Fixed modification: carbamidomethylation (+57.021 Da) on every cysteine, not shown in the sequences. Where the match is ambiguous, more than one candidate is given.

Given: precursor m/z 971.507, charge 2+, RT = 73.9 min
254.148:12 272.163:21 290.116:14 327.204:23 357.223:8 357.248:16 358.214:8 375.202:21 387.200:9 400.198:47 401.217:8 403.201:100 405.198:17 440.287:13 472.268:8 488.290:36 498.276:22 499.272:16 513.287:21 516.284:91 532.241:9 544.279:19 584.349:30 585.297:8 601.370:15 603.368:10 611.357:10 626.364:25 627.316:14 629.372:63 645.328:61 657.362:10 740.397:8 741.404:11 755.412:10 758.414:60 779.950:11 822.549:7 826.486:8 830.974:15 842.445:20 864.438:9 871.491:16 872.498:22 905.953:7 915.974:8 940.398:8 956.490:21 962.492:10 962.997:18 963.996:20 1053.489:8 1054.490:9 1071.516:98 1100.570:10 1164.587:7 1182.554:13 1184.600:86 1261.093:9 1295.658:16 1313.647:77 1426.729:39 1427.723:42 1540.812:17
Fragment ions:
400.20 y3 +HML
513.29 y4 +L
626.36 y5 +L
755.41 y6 +E
842.45 y7 +S
956.49 y8 +N
1071.52 y9 +D
1184.60 y10 +I
1313.65 y11 +E
1426.73 y12 +L
864.44 y15²⁺ +GML
272.16 b3 +ITG
403.20 b4 +M
516.28 b5 +L
629.37 b6 +L
758.41 b7 +E
871.49 b8 +I
1100.57 b10 +DN
905.95 b16²⁺
1054.49 y9-NH3
254.15 b3-H2O
498.28 b5-H2O
611.36 b6-H2O
740.40 b7-H2O
488.29 a5
962.49 precursor-H2O²⁺
963.00 precursor-NH3²⁺
290.12 int. TGM
358.21 int. MLL
1427.72 y12 isotope
Top hit: ITGMLLEIDNSELLHML
ID confidence: 0.99
Modified residues: none | Bond coverage: 14 of 16 | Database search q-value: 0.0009 | Cleavage: one end was not made by the enzyme | Order not fixed by the main ion series: I1-T2, H15-M16

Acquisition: This one is from Homo sapiens. Conditions of this sample: strain: FreeStyle 293-F; material: cells; treatment: biotinylated GCGR agonist; dose: 1 µM; time: 10 min. The proteins were cleaved with trypsin.